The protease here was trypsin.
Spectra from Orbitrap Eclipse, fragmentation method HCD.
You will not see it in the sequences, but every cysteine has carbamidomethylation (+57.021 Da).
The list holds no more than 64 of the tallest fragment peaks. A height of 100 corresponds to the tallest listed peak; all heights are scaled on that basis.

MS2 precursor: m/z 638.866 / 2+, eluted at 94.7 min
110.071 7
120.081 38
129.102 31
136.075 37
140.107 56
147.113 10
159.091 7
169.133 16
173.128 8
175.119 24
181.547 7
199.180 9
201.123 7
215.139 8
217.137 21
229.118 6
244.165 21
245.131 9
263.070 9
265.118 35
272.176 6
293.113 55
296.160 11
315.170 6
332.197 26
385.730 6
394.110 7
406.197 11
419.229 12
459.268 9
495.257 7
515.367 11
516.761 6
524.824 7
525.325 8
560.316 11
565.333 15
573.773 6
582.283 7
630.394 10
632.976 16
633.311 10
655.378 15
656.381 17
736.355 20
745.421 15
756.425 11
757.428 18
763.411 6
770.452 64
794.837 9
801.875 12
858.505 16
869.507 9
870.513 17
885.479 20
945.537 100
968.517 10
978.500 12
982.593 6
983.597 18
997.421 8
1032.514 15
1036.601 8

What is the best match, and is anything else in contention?
FK(prop)SLDDVIKR
Confidence: strong, 90%
Next best: nothing close

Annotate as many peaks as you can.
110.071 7 ?
120.081 38 immonium F
129.102 31 ?
136.075 37 ?
140.107 56 ?
147.113 10 ?
159.091 7 ?
169.133 16 ?
173.128 8 ?
175.119 24 y1
181.547 7 ?
199.180 9 ?
201.123 7 ?
215.139 8 ?
217.137 21 ?
229.118 6 ?
244.165 21 ?
245.131 9 ?
263.070 9 ?
265.118 35 ?
272.176 6 ?
293.113 55 ?
296.160 11 ?
315.170 6 b2-NH3
332.197 26 b2
385.730 6 ?
394.110 7 ?
406.197 11 ?
419.229 12 b3
459.268 9 ?
495.257 7 ?
515.367 11 y4
516.761 6 ?
524.824 7 ?
525.325 8 ?
560.316 11 ?
565.333 15 y9²⁺
573.773 6 ?
582.283 7 ?
630.394 10 y5
632.976 16 ?
633.311 10 ?
655.378 15 ?
656.381 17 ?
736.355 20 ?
745.421 15 y6
756.425 11 ?
757.428 18 ?
763.411 6 ?
770.452 64 ?
794.837 9 ?
801.875 12 ?
858.505 16 y7
869.507 9 ?
870.513 17 ?
885.479 20 ?
945.537 100 y8
968.517 10 ?
978.500 12 ?
982.593 6 ?
983.597 18 ?
997.421 8 ?
1032.514 15 ?
1036.601 8 ?